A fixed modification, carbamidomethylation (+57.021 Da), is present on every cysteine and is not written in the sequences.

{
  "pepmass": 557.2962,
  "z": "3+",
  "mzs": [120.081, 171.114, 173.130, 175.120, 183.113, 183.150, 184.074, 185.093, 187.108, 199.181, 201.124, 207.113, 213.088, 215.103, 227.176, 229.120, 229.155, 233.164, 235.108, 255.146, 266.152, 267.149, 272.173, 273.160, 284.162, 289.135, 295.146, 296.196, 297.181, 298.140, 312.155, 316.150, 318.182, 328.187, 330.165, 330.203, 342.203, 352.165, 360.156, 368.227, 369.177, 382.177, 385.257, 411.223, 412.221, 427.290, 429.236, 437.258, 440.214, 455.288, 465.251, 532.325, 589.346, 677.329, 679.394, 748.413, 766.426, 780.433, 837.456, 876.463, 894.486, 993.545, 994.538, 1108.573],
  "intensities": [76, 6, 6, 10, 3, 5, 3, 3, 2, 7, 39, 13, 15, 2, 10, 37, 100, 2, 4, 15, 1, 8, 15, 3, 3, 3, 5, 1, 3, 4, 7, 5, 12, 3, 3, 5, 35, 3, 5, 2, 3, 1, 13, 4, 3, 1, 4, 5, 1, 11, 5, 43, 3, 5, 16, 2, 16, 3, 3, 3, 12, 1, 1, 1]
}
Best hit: IGFFPDVGASFFLPR
Chance of being right: 0.99
Other candidates: none
PTMs: none
Calculated monoisotopic mass: 1668.8664 Da
Precursor mass error: +0.2 ppm
Matched intensity: 43%
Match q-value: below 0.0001
Protein match: Small ribosomal subunit protein mS47 (ehd3, Q1K7A4)
Measured neutral mass: 1668.867 Da
Residues whose order the peaks leave open: I1-G2
Peaks accounted for: 120.08 (Imm-F), 171.11 (b(2)), 175.12 (y(1)), 255.15 (y(2)-NH3), 272.17 (y(2)), 312.16 (int. PDV), 318.18 (b(3)), 352.17 (int. GFF), 360.16 (int. FPD), 368.23 (y(3)-NH3), 369.18 (int. PDVG), 382.18 (int. SFF), 385.26 (y(3)), 437.26 (a(4)), 440.21 (int. PDVGA), 465.25 (b(4)), 532.33 (y(4)), 677.33 (b(6)), 679.39 (y(5)), 748.41 (y(6)-H2O), 766.43 (y(6)), 837.46 (y(7)), 894.49 (y(8)), 993.55 (y(9)), 1108.57 (y(10))

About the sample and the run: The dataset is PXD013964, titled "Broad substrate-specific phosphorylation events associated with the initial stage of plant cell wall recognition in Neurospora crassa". Sample source (organism): Neurospora crassa. The study asks how Neurospora crassa changes protein phosphorylation in the first minutes after sensing plant cell wall-related sugars. Sucrose-grown wild-type mycelium was starved briefly, then shifted for 2 min to D-galacturonic acid plus L-rhamnose, D-glucose, D-xylose, cellobiose or glucomannodextrins, or kept for 1 h without carbon, with 4 biological replicates. Global proteome and IMAC-enriched phosphoproteome were measured label-free. The sample: strain: FGSC 2489; genotype: wild type; medium: Vogel's salts, pre-grown on 2% sucrose; treatment: D-xylose; dose: 2 mM; time: 2 minute. The protease here was trypsin. These spectra were measured on Q Exactive.